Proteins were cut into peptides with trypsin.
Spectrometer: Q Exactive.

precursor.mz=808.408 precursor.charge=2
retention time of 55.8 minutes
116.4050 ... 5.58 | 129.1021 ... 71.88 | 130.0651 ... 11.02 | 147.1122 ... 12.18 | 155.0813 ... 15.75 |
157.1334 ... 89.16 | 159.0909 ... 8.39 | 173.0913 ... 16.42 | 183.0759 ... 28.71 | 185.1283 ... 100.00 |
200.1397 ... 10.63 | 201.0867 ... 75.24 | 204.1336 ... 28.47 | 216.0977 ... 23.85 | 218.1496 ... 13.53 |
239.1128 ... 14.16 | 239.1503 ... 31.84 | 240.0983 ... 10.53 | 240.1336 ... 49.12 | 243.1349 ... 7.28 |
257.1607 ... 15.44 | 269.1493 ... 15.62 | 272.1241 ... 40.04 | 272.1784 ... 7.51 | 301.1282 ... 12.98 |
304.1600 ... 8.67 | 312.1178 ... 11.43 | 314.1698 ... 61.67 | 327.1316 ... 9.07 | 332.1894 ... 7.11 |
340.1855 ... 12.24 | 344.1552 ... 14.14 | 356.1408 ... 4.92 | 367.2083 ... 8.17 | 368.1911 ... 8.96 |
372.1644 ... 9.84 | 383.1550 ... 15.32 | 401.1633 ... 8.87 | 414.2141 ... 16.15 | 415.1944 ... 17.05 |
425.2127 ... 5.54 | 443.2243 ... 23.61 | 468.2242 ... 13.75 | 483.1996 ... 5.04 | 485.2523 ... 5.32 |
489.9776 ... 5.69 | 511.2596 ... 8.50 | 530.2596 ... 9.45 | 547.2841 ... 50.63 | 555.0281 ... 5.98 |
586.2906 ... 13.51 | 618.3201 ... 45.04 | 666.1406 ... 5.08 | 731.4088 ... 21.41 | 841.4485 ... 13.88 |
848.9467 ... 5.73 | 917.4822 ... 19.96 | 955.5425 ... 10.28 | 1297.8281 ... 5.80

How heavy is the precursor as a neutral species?
1614.801 Da, calculated as (m/z − 1.00728) × 2.

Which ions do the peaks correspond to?
204.1336: y2 +KG, 332.1894: y3 +Q, 547.2841: y5 +SQ, 618.3201: y6 +A, 731.4088: y7 +L, 917.4822: y8 +W, 185.1283: b2 +LA, 314.1698: b3 +E, 443.2243: y4-NH3, 530.2596: y5-NH3, 157.1334: a2, 272.1241: int. AEA, 344.1552: int. SQQ, 372.1644: int. ANW, 401.1633: int. AEAE, 414.2141: int. NWL, 415.1944: int. ASQQ, 485.2523: int. ANWL, 159.0909: imm. W

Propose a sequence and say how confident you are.
#1 LAEAEANWLASQQKG, 0.99

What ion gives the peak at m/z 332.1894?
The ion observed at m/z 332.1894 is y3. It represents the last 3 residues (QKG), charge 1+.

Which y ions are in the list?
y2, y3, y5, y6, y7 and y8.

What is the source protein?
tRNA threonylcarbamoyl adenosine modification protein YeaZ (yeaZ, A0A0B6ATK9), residues 218 to 232.

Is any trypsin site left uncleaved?
1, C-terminal to K14.